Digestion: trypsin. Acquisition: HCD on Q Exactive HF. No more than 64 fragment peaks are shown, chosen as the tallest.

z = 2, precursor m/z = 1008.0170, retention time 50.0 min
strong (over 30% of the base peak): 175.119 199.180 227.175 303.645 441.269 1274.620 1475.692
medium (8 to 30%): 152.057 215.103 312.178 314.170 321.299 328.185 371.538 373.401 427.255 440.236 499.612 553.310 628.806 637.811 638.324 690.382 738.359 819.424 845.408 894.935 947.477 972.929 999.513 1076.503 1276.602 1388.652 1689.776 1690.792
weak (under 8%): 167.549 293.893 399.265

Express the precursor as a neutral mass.
That works out to 2014.019 Da: (m/z − 1.00728) × 2.

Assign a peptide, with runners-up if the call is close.
- ILVDVSNPTEQEHLQHR (high)

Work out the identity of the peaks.
175.119 = y1 | 199.180 = a2 | 215.103 = internal-VD | 227.175 = b2 | 312.178 = y2 | 314.170 = internal-VDV | 328.185 = internal-LVD | 427.255 = internal-LVDV | 440.236 = y3 | 441.269 = b4 | 553.310 = y4 | 628.806 = y10-18^2+ | 637.811 = y10^2+ | 690.382 = y5 | 738.359 = y12^2+ | 819.424 = y6 | 845.408 = y14^2+ | 894.935 = y15^2+ | 947.477 = y7 | 999.513 = precursor-17^2+ | 1076.503 = y8 | 1274.620 = y10 | 1388.652 = y11 | 1475.692 = y12 | 1689.776 = y14 | 1690.792 = y14 13C